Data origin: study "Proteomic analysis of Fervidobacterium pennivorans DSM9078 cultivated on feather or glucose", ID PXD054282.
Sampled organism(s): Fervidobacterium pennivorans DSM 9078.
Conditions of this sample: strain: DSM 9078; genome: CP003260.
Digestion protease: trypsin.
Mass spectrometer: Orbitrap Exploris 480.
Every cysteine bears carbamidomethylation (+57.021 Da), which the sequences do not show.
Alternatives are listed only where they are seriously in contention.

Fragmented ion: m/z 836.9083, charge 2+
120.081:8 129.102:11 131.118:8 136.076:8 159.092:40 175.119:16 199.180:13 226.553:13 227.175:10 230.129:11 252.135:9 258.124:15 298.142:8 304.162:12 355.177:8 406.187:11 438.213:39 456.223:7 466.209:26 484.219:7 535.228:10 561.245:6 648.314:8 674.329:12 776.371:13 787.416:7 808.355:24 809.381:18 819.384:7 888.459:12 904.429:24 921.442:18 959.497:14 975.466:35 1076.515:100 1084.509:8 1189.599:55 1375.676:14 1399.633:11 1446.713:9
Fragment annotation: y_1 at 175.12, y_3 at 406.19, y_4 at 535.23, y_5 at 648.31, y_6 at 776.37, y_7 at 904.43, y_8 at 975.47, y_9 at 1076.52, y_10 at 1189.60, y_11 at 1375.68, y_12 at 1446.71, b_3 at 298.14, b_4 at 484.22, b_4-18 at 466.21, a_4 at 456.22, internal AW-28 at 230.13, internal AW at 258.12, internal PAW at 355.18, imm W at 159.09
Top candidate: EPAWITAQQIEACR
P(correct): 0.99
Chemical formula: C72H113N21O23S
Monoisotopic mass: 1671.8039 Da
Explained intensity: 61%
Cleavages seen: 11 of 13
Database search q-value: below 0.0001
Protein: Large ribosomal subunit protein uL16 (rplP, H9UD90)
Location: 38-51
Organism: Fervidobacterium pennivorans